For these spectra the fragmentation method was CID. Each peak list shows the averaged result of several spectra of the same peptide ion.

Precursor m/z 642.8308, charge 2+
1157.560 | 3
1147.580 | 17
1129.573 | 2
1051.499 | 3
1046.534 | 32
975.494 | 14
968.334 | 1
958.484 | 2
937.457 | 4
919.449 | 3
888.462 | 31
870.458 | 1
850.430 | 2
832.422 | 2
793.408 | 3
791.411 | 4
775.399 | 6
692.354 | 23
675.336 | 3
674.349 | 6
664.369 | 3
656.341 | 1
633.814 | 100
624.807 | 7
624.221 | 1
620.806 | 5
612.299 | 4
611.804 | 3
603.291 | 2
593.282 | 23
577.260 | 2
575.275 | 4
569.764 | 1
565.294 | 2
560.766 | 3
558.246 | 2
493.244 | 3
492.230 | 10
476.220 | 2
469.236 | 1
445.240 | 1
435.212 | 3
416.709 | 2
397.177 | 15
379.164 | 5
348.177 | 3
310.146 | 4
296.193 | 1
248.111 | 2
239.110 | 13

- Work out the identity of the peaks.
  348.177,y3
435.212,y4
492.230,y5
791.411,y8
888.462,y9
975.494,y10
1046.534,y11
1147.580,y12
239.110,b2
310.146,b3
397.177,b4
692.354,b7
793.408,b8
850.430,b9
937.457,b10
469.236,b10++
1051.499,b11
569.764,b12++
870.458,y9-H2O
1129.573,y12-H2O
565.294,y12-H2O++
379.164,b4-H2O
476.220,b5-H2O
674.349,b7-H2O
775.399,b8-H2O
832.422,b9-H2O
416.709,b9-H2O++
919.449,b10-H2O
560.766,b12-H2O++
664.369,a7
633.814,parent-H2O++
296.193,internal PVV

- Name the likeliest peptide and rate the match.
  - HTASPVVTGSNSK	0.99

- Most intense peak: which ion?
  The peak at m/z 633.814 comes from parent-H2O++, that is, the whole peptide after loss of water.